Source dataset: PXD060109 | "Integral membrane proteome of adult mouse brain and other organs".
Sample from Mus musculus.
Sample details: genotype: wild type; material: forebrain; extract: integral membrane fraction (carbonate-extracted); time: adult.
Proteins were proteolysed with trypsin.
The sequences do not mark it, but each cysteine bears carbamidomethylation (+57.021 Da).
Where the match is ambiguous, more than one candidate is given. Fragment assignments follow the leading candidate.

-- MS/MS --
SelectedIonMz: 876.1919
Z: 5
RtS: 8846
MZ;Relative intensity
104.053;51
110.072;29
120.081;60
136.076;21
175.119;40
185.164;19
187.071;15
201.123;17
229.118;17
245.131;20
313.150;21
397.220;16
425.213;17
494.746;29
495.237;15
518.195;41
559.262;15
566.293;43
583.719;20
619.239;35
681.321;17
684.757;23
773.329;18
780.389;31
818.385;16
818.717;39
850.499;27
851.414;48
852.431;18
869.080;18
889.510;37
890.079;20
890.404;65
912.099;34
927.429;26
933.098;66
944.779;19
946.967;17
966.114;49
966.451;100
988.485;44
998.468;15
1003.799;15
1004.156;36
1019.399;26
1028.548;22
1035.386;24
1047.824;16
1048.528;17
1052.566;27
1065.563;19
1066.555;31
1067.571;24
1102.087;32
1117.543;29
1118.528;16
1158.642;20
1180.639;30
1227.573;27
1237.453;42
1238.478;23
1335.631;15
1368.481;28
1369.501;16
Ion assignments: 104.053: M immonium, 110.072: H immonium, 120.081: F immonium, 136.076: Y immonium, 175.119: y1, 187.071: GE internal, 201.123: VE-CO internal, 229.118: VE internal, 245.131: ML internal, 494.746: y8 2+, 518.195: b8 2+, 559.262: y9 2+, 566.293: y4, 583.719: b9 2+, 619.239: b10 2+, 681.321: y5, 684.757: b11 2+, 773.329: b6, 780.389: y6, 818.385: y20 3+, 818.717: y20 3+ isotope, 890.079: y22 3+, 933.098: y23 3+, 966.114: y24 3+, 966.451: y24 3+ isotope, 988.485: y8, 1035.386: b8, 1237.453: b10
Possible sequences:
- ELHDMFM[+15.9949]DMAMLVESQGEM[+15.9949]IDRIEYNVEHAVDYVER, tentative
- ELHDMFMDM[+15.9949]AMLVESQGEM[+15.9949]IDRIEYNVEHAVDYVER, doubtful
- ELHDMFM[+15.9949]DMAM[+15.9949]LVESQGEMIDRIEYNVEHAVDYVER, doubtful
- ELHDM[+15.9949]FMDMAMLVESQGEM[+15.9949]IDRIEYNVEHAVDYVER, doubtful
Measured neutral mass: 4375.923 Da